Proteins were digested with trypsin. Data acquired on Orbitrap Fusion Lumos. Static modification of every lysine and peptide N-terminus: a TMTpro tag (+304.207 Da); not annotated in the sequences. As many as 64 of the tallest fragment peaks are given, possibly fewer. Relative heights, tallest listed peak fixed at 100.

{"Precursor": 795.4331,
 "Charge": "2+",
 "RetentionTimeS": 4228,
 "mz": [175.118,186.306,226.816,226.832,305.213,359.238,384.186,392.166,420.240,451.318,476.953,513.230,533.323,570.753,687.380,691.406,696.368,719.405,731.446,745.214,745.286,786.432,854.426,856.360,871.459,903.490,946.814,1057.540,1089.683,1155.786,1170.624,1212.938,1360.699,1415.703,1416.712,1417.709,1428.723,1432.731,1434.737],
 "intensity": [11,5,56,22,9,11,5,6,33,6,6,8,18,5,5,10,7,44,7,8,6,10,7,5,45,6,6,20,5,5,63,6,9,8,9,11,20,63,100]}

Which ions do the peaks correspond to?
175.118,y1
359.238,y3
687.380,y6
871.459,y8
1057.540,y9
1170.624,y10
420.240,b1
533.323,b2
719.405,b3
903.490,b5
854.426,y8-NH3
691.406,a3
786.432,p-H2O++
384.186,internal-PSAQ
513.230,internal-PSAQE
305.213,whole tag

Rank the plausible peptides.
DIWPSAQEIAR
Est. probability: 99%

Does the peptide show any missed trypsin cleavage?
No missed cleavages.